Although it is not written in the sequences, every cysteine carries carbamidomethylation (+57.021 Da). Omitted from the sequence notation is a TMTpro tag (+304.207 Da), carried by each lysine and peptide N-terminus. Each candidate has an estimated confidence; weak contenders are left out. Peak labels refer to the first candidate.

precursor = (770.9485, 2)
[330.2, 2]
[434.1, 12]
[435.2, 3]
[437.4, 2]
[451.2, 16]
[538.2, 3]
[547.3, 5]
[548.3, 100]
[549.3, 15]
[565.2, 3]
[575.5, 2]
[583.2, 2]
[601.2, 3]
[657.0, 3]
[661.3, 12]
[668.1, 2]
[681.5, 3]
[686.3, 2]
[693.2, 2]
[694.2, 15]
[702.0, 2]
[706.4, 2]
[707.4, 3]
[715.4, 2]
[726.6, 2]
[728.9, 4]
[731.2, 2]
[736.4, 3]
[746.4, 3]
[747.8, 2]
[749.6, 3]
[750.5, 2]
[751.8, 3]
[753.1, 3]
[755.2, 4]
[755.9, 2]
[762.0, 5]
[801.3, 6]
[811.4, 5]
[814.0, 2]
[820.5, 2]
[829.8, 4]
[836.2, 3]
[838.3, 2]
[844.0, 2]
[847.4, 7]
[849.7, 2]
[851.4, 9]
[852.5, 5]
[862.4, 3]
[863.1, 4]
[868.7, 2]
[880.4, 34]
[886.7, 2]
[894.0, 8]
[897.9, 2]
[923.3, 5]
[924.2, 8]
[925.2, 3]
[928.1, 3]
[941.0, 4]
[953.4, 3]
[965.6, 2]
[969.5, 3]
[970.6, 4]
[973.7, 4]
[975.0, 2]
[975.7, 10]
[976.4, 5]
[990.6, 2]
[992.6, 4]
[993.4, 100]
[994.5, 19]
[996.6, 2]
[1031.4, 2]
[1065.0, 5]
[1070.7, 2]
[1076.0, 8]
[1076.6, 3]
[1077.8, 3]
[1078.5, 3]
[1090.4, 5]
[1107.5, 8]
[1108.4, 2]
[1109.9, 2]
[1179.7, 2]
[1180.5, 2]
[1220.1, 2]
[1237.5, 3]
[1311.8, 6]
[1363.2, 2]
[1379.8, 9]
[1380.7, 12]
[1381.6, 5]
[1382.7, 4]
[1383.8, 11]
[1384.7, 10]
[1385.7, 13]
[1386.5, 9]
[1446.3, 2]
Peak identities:
- y1 +K, 451.2
- y2 +P, 548.3
- y3 +I, 661.3
- y5 +SV, 847.4
- y7 +ME, 1107.5
- b1 +E, 434.1
- b2 +M, 565.2
- b3 +E, 694.2
- b5 +SV, 880.4
- b6 +I, 993.4
- b5-H2O, 862.4
- b1 13C, 435.2
- y2 13C, 549.3
- b6 13C, 994.5
- y7 13C, 1108.4
Top candidate: EMESVIPK [0.99]
Modifications: only the fixed ones
Molecular formula: C56[13C]14H119N11[15N]4O20S
Monoisotopic mass: 1539.8828 Da
Precursor error: -0.2 ppm
Explained intensity: 52%
Taxon: Mus musculus
Observed mass: 1539.882 Da

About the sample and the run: The material is from Mus musculus. A TMTpro 16-plex reference sample built from liver proteomes of eight genetically divergent mouse strains serves as a standard to measure reporter-ion interference, using peptides carrying strain-specific missense variants. The same mixed standard was injected in triplicate with three acquisition methods (high-resolution MS2, SPS-MS3, real-time-search MS3), each with and without FAIMS ion mobility. Sample conditions: material: liver; mixed channels: liver from 8 mouse strains (129S1/SvImJ, A/J, C57BL/6J, CAST/EiJ, NOD/ShiLtJ, NZO/HlLtJ, PWK/PhJ, WSB/EiJ). Digestion: trypsin. Data were collected with CID fragmentation on Orbitrap Eclipse. Expect fragment mass errors of up to 0.5 m/z.